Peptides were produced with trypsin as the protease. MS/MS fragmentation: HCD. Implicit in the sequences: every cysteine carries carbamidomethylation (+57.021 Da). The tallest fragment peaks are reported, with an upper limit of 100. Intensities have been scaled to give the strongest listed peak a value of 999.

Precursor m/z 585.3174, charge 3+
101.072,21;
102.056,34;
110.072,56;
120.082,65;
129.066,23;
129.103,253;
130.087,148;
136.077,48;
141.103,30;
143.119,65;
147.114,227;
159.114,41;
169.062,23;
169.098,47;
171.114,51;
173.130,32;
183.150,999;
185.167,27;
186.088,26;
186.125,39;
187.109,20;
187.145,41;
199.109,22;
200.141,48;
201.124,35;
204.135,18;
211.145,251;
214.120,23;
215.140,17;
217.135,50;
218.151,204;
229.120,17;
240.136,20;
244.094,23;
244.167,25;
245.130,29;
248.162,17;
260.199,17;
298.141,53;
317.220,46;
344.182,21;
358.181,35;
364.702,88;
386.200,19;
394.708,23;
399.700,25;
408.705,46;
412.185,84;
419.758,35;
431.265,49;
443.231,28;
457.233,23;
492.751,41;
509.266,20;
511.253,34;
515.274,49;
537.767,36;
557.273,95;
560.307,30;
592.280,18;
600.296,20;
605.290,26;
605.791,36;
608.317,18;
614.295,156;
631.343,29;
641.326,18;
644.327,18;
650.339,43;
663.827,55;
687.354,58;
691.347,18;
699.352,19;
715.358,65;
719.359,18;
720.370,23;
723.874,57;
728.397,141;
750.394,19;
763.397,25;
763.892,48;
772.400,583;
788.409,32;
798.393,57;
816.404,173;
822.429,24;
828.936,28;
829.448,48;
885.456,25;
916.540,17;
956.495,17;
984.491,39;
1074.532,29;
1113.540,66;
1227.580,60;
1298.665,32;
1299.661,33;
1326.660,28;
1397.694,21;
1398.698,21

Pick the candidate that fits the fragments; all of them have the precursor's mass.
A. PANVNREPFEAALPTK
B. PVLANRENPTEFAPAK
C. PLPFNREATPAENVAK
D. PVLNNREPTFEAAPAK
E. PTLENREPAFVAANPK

C, i.e. PLPFNREATPAENVAK. b and y ions matched in the spectrum: 4 for A, 6 for B, 17 for C, 4 for D and 4 for E.

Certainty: high, 99%
Fragment annotation:
- y(1), 147.11
- y(2), 218.15
- y(3), 317.22
- y(3)++, 159.11
- y(4), 431.27
- y(5), 560.31
- y(6), 631.34
- y(7), 728.40
- y(7)++, 364.70
- y(8), 829.45
- y(12), 1299.66
- y(12)++, 650.34
- y(13)++, 723.87
- y(14)++, 772.40
- y(14)+++, 515.27
- y(15)++, 828.94
- b(2), 211.15
- b(13)++, 719.36
- y(1)-H2O, 129.10
- y(1)-NH3, 130.09
- y(2)-H2O, 200.14
- y(2)-NH3, 201.12
- y(13)-NH3++, 715.36
- y(14)-H2O++, 763.40
- y(14)-NH3++, 763.89
- a(2), 183.15
- PA-CO internal, 141.10
- VA-CO internal, 143.12
- PA internal, 169.10
- VA internal, 171.11
- NV-CO internal, 186.13
- TP internal, 199.11
- NV internal, 214.12
- PF-CO internal, 217.14
- EN internal, 244.09
- PF internal, 245.13
- PAE internal, 298.14
- PAEN internal, 412.19
- PAENV internal, 511.25
- imm E, 102.06
- imm F, 120.08